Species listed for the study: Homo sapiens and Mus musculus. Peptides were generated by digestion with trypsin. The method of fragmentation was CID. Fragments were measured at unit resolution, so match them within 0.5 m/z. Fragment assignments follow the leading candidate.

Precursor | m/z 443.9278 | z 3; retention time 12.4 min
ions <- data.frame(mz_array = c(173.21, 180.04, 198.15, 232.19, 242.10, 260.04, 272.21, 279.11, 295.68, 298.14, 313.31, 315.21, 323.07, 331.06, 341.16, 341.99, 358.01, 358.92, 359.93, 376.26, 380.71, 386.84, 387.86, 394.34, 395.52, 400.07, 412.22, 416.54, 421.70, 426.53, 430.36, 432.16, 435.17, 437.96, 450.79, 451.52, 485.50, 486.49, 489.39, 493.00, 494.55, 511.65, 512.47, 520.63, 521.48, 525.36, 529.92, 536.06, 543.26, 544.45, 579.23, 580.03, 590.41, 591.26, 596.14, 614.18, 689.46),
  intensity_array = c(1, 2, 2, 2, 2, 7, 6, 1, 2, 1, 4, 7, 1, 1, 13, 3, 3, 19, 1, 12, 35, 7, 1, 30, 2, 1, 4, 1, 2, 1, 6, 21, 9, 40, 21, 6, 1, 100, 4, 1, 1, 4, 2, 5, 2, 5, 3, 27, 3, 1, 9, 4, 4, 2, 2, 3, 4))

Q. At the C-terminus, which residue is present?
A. Arginine (R)

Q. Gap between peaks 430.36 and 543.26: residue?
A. The difference is 112.90, which corresponds to leucine or isoleucine (L/I), residue mass 113.08.

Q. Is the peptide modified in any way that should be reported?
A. Yes, it has a TMT 6/10/11-plex tag on K9.

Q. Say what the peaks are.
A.
242.10,b3-H2O
260.04,b3
341.16,b4-H2O
358.92,y4++ or b4
394.34,y5++
412.22,b5-H2O
430.36,b5
437.96,precursor-H2O+++
450.79,y6++
486.49,y7++
529.92,b9++
536.06,y8++
543.26,b6
544.45,b6 isotope
579.23,y9++
614.18,b7

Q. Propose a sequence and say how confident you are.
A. DGSVAIASK[TMT6plex]PR
Confidence: 99%

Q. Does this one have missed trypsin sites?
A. Zero.

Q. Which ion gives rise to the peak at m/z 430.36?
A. The peak at m/z 430.36 is b5: the first 5 residues (DGSVA), charge 1+.

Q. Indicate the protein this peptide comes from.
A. Succinyl-CoA:3-ketoacid coenzyme A transferase 1, mitochondrial (OXCT1, P55809, Homo sapiens), residues 177 to 187; number of other genes with the same peptide: 1.